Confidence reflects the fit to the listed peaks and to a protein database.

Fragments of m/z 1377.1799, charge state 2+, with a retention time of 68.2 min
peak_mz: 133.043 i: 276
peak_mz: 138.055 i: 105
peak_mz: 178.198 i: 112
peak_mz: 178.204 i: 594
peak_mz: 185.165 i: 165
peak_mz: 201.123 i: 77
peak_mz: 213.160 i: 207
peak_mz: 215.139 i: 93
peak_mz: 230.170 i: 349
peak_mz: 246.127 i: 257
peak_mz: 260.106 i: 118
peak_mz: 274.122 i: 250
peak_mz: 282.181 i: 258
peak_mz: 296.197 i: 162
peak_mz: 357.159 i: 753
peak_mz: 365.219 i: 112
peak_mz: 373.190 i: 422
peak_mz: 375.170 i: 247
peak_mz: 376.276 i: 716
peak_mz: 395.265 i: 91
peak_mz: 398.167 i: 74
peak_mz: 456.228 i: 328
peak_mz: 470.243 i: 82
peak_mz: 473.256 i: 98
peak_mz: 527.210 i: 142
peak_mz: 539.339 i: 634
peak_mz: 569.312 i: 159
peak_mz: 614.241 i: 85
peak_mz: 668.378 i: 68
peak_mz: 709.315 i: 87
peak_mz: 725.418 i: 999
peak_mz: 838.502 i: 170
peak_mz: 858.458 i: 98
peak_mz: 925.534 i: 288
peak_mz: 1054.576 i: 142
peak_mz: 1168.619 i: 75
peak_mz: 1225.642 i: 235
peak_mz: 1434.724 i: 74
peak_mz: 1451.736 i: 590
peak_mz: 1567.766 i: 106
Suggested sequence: LVC[Carbamidomethyl]LTVATDDVDPEGNESIWYK[TMT6plex] (99%)
Modified residues: carbamidomethylation on C3 and a TMT 6/10/11-plex tag on K22; Molecular formula: C119[13C]4H190N27[15N]O41S; Precursor mass error: -0.6 ppm; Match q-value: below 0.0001; From protein: Dimethylglycine dehydrogenase, mitochondrial (Dmgdh, Q9DBT9); Species: Mus musculus; Precursor neutral mass: 2752.345 Da; Residues the ladder does not order: L1-V2, L4-D12, P13-E14
Peak identities:
133.04 imm C(cam)
185.17 a2
201.12 internal-TV
213.16 b2
215.14 internal-LT
230.17 cleaved tag
246.13 internal-C[Carbamidomethyl]L-CO
260.11 internal-VC[Carbamidomethyl]
274.12 internal-C[Carbamidomethyl]L
357.16 internal-C[Carbamidomethyl]LT-H2O
373.19 b3
375.17 internal-C[Carbamidomethyl]LT
376.28 y1
398.17 internal-PEGN
527.21 internal-PEGNE
539.34 y2
569.31 b5-H2O
614.24 internal-PEGNES
668.38 b6-H2O
725.42 y3
838.50 y4
925.53 y5
1054.58 y6
1168.62 y7
1225.64 y8
1451.74 y10

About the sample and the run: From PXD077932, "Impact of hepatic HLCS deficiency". Species of origin: Mus musculus. The sample: run type: fraction series; material: liver; genotype: Hlcs floxed; time: 24 h fasted; tmt mix: eGFP-injected control and iCre-injected Hlcs liver knockout; fraction: 13. Cleavage enzyme: trypsin. Recorded with HCD fragmentation (instrument: Orbitrap Fusion Lumos).